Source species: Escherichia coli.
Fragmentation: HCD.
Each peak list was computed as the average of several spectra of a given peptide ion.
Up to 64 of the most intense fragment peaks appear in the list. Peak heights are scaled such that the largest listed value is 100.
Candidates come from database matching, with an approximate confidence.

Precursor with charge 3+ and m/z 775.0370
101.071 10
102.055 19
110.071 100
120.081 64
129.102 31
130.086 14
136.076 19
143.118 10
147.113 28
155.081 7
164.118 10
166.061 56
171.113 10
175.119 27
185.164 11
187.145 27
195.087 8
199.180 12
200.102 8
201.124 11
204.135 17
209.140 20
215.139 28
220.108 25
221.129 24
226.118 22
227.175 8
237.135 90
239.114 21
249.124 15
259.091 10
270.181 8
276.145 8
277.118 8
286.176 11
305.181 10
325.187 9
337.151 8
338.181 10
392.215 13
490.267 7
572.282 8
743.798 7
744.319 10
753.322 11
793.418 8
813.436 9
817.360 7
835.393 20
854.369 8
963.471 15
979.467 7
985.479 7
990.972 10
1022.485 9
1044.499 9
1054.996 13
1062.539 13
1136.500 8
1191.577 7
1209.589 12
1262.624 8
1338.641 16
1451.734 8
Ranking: {"VHTFEEEIEFVQGLNHSTGK + a sodium ion in place of a proton (+21.982 Da) (site open)": 0.99}
Source protein: Glycerophosphodiester phosphodiesterase, periplasmic (glpQ, P09394)
Location: 145-164
Species: Escherichia coli
Peaks accounted for: immonium Q = 101.071; immonium E = 102.055; immonium H = 110.071; immonium F = 120.081; y1-H2O = 129.102; y1-NH3 = 130.086; y1 = 147.113; y2 = 204.135; a2 = 209.140; b2 = 237.135; y3 = 305.181; b3 = 338.181; y4 = 392.215; y8 = 813.436; b7-H2O = 854.369; b8 = 985.479; b9 = 1136.500; y12 = 1338.641; y13 = 1451.734